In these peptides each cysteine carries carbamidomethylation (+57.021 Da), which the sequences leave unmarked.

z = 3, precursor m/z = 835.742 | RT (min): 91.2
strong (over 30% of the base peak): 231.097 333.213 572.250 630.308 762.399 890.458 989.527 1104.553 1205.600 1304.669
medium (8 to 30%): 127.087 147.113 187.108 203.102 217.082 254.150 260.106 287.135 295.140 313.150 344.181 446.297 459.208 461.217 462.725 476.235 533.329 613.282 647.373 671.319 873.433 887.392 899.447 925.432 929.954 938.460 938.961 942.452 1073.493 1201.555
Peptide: TEIDK[Carbamyl]PSQMQVTDVQDNSISVK
Certainty: 90%
Modified residues: carbamylation on K5 | Theoretical neutral mass: 2504.2064 Da | Matched intensity: 93% | Bonds covered: 17 of 21 | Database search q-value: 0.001 | From protein: Fibronectin (FN1, P02751) | Residues: 1631-1652 | Protein's organism: Homo sapiens | Measured neutral mass: 2504.204 Da | Order not fixed by the main ion series: T1-E2, P6-Q8, S20-V21
Peak labels: 147.113 y1+ | 333.213 y3+ | 446.297 y4+ | 533.329 y5+ | 647.373 y6+ | 762.399 y7+ | 890.458 y8+ | 989.527 y9+ | 1104.553 y10+ | 1205.600 y11+ | 1304.669 y12+ | 938.460 y17++ | 231.097 b2+ | 344.181 b3+ | 459.208 b4+ | 630.308 b5+ | 942.452 b8+ | 1073.493 b9+ | 1201.555 b10+ | 873.433 y8-NH3+ | 929.954 y17-NH3++ | 613.282 b5-NH3+ | 925.432 b8-NH3+ | 462.725 b8-H2O++ | 203.102 a2+ | 187.108 internal SV | 217.082 internal TD | 260.106 internal QM | 287.135 internal DK[Carbamyl] | 295.140 internal PSQ-H2O | 313.150 internal PSQ | 572.250 internal PSQMQ | 671.319 internal PSQMQV | 938.961 y17++ iso1

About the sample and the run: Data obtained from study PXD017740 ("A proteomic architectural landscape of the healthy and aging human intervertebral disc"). Sample organism: Homo sapiens. Recorded for this sample: material: intervertebral disc; extract: 4M guanidine hydrochloride extract, tryptic peptides; fraction: high pH reversed-phase fraction 2. Digested with trypsin. The spectra come from Orbitrap Fusion Lumos, and fragmentation was by HCD.